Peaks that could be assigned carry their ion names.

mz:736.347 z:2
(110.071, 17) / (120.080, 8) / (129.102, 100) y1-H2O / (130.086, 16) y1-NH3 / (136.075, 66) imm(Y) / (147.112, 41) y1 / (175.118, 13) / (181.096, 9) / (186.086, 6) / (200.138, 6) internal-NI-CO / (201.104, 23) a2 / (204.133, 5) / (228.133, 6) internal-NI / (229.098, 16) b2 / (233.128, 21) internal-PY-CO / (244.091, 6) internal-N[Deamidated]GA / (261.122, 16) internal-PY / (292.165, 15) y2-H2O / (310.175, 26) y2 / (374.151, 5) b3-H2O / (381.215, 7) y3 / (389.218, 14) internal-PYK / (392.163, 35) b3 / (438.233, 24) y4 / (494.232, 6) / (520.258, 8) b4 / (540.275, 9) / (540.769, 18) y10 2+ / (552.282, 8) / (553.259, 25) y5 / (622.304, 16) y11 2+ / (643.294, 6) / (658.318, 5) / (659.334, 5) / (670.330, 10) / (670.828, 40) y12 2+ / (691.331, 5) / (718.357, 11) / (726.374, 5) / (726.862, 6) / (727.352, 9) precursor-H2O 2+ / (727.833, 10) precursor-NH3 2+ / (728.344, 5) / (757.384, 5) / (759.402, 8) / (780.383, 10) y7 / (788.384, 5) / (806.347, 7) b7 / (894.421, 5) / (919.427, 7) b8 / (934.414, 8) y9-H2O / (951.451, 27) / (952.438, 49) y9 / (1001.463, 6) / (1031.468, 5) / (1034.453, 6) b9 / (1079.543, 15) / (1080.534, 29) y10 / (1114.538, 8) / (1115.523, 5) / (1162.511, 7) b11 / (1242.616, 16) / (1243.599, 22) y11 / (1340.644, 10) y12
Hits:
- MPYKGDNIN[Deamidated]GAYK (prob. 99%)
Theoretical neutral mass: 1470.6813 Da
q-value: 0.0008

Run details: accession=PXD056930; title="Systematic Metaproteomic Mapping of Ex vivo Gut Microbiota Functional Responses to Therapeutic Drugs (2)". Conditions of this sample: organism: human gut metagenome; material: feces (ex vivo cultured gut microbiota). enzyme=trypsin. Instrument = Orbitrap Exploris 480; fragmentation = HCD.